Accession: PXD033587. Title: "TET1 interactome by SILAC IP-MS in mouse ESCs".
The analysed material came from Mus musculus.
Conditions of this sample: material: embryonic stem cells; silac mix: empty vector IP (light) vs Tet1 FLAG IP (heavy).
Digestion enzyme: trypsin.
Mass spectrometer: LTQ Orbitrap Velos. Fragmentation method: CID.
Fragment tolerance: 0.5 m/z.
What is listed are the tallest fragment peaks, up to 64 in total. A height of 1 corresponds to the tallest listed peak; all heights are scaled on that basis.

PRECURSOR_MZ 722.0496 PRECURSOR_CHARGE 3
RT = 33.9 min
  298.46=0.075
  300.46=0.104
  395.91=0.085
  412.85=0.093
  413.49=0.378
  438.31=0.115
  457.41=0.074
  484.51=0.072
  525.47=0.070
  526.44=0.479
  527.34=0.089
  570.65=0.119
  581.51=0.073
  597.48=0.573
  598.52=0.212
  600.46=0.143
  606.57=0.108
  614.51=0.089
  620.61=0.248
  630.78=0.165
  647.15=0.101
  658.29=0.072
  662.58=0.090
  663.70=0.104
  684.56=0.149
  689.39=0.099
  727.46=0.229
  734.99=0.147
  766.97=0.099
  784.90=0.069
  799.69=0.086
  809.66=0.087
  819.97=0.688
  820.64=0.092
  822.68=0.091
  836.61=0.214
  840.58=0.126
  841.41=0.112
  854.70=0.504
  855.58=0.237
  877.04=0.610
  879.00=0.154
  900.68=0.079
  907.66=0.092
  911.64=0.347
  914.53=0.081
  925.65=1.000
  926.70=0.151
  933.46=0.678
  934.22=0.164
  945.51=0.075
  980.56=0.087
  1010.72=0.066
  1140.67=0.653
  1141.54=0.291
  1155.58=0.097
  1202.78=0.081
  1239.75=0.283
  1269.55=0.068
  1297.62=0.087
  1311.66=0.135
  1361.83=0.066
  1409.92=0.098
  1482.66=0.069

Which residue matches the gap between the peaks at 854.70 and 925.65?
Observed 70.95, residue mass 71.04, matched to alanine (A).

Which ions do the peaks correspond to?
413.49 [y3 +LDR(+10)] | 526.44 [y4 +L] | 597.48 [y5 +A] | 854.70 [y8 +GAE] | 925.65 [y9 +A] | 570.65 [y11++ +DV] | 298.46 [b3 +ALI] | 727.46 [b7] | 840.58 [b8 +L] | 911.64 [b9 +A] | 1140.67 [b11 +ND] | 1239.75 [b12 +V] | 620.61 [b12++] | 684.56 [b14++ +AG] | 819.97 [b17++ +AEA] | 933.46 [b19++ +LL] | 836.61 [y8-H2O] | 907.66 [y9-H2O] | 581.51 [b6-NH3] | 647.15 [b13-H2O++] | 527.34 [y4 13C] | 855.58 [y8 13C] | 926.70 [y9 13C] | 1141.54 [b11 13C]

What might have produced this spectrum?
ALINADELANDVAGAEALLDR(+10)
Posterior probability: 99%